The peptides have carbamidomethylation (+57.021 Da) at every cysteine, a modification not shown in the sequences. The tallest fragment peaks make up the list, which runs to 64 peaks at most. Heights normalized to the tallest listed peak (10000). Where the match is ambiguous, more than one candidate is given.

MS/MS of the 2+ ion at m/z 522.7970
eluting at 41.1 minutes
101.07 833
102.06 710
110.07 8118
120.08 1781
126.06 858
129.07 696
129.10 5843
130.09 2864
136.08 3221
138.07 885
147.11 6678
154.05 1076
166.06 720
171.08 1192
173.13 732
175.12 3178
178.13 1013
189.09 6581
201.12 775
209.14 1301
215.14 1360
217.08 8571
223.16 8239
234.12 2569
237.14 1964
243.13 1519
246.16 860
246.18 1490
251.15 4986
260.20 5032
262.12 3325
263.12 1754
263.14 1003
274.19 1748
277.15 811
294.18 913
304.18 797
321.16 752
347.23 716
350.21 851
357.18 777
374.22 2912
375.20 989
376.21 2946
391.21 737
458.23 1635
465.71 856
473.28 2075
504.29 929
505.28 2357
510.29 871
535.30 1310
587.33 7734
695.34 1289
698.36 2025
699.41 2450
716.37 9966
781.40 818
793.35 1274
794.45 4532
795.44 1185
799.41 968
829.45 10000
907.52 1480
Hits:
- HIAGGVYTVK 99%
Mods: none | Share of listed intensity explained: 35% | Backbone bonds with an ion: 6 of 9 | Termini: one end was not made by the enzyme | Residues the ladder does not order: A3-V6
Fragment ions:
101.07 833 none
102.06 710 none
110.07 8118 imm H
120.08 1781 none
126.06 858 none
129.07 696 none
129.10 5843 y1-18
130.09 2864 y1-17
136.08 3221 imm Y
138.07 885 none
147.11 6678 y1
154.05 1076 none
166.06 720 none
171.08 1192 none
173.13 732 none
175.12 3178 none
178.13 1013 none
189.09 6581 none
201.12 775 none
209.14 1301 none
215.14 1360 none
217.08 8571 none
223.16 8239 a2
234.12 2569 none
237.14 1964 none
243.13 1519 none
246.16 860 none
246.18 1490 y2
251.15 4986 b2
260.20 5032 none
262.12 3325 none
263.12 1754 none
263.14 1003 none
274.19 1748 none
277.15 811 none
294.18 913 none
304.18 797 b3-18
321.16 752 none
347.23 716 y3
350.21 851 none
357.18 777 none
374.22 2912 none
375.20 989 none
376.21 2946 none
391.21 737 b8-18^2
458.23 1635 none
465.71 856 none
473.28 2075 none
504.29 929 none
505.28 2357 none
510.29 871 y4
535.30 1310 b6
587.33 7734 none
695.34 1289 none
698.36 2025 b7
699.41 2450 none
716.37 9966 none
781.40 818 b8-18
793.35 1274 none
794.45 4532 y8
795.44 1185 none
799.41 968 b8
829.45 10000 none
907.52 1480 y9

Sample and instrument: Cleaved with trypsin. Fragmentation was done with HCD.